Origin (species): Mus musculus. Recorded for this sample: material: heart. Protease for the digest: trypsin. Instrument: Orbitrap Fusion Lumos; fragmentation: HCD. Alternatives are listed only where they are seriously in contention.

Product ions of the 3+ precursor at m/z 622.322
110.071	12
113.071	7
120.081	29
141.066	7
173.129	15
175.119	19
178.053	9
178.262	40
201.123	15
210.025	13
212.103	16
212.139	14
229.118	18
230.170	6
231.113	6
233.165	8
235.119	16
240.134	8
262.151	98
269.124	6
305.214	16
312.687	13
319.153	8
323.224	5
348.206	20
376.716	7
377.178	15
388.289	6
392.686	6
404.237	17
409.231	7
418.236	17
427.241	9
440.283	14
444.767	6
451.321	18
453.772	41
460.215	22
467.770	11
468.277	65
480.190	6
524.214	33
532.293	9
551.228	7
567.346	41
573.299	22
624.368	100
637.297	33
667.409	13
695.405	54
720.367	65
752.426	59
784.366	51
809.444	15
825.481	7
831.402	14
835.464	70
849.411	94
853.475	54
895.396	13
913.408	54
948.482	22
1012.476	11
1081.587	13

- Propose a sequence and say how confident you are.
  1. [TMTpro]-YVGAGTVEFIM[Oxidation]DSR [firm]

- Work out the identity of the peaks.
  175.119 y1
262.151 y2
377.178 y3
524.214 y4
637.297 y5
319.153 y5 2+
784.366 y6
392.686 y6 2+
913.408 y7
1012.476 y8
468.277 b1
567.346 b2
624.368 b3
695.405 b4
752.426 b5
853.475 b6
1081.587 b8
460.215 y4-CH4SO
573.299 y5-CH4SO
720.367 y6-CH4SO
849.411 y7-CH4SO
895.396 y7-H2O
948.482 y8-CH4SO
835.464 b6-H2O
440.283 a1
667.409 a4
825.481 a6
173.129 TV-CO internal
201.123 TV internal
229.118 VE internal
120.081 F immonium
305.214 whole tag

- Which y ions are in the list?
  y1, y2, y3, y4, y5, y6, y7 and y8.

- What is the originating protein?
  Methylcrotonoyl-CoA carboxylase subunit alpha, mitochondrial (Mccc1, Q99MR8), residues 311 to 324.